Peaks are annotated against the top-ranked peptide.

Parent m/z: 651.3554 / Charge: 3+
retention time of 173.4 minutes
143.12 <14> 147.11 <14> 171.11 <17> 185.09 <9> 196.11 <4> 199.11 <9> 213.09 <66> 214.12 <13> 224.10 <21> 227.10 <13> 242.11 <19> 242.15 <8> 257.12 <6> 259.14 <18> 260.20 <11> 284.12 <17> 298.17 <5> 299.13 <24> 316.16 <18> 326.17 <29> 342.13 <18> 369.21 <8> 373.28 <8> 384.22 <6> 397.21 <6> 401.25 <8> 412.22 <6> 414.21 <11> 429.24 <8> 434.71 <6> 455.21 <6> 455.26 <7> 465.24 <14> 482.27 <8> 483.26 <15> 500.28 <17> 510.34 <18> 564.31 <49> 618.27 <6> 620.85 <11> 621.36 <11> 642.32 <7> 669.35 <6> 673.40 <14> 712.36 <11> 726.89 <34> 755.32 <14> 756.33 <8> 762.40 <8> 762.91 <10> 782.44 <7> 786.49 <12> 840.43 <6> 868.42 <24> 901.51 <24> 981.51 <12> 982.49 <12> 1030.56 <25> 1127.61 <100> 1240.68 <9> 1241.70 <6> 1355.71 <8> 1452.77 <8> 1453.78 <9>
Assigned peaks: 147.11 = y1 +K, 260.20 = y2 +I, 373.28 = y3 +L, 510.34 = y4 +H, 673.40 = y5 +Y, 786.49 = y6 +L, 901.51 = y7 +D, 1030.56 = y8 +E, 1127.61 = y9 +P, 564.31 = y9^2, 1240.68 = y10 +L, 620.85 = y10^2, 1355.71 = y11 +D, 1452.77 = y12 +P, 726.89 = y12^2, 762.40 = y13^2 +A, 259.14 = b2 +(+43.01)-SK, 316.16 = b3 +G, 429.24 = b4 +L, 500.28 = b5 +A, 712.36 = b7 +PD, 669.35 = y11-H2O^2, 242.11 = b2-NH3, 299.13 = b3-NH3, 412.22 = b4-NH3, 482.27 = b5-H2O, 483.26 = b5-NH3, 401.25 = a4, 143.12 = GL-CO internal, 171.11 = GL internal, 185.09 = PD-CO internal, 199.11 = PE-CO internal, 213.09 = PD internal, 227.10 = PE internal, 242.15 = GLA internal, 284.12 = APD internal, 326.17 = PDL internal, 342.13 = PED internal, 397.21 = LAPD internal, 414.21 = LYH internal, 455.21 = DLPE internal, 762.91 = y13^2 iso1, 1453.78 = y12 iso1
First choice: (+43.01)-SKGLAPDLPEDLYHLIK
Match probability: 99%
Mods: carbamylation on the N-terminus
Chemical formula: C89H142N22O27
Error: +1.5 ppm
Intensity explained: 79%
Precursor neutral mass: 1951.044 Da

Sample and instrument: Material from Homo sapiens was analysed. Conditions of this sample: strain: LoVo. Peptides were generated by digestion with trypsin. Fragmentation: HCD.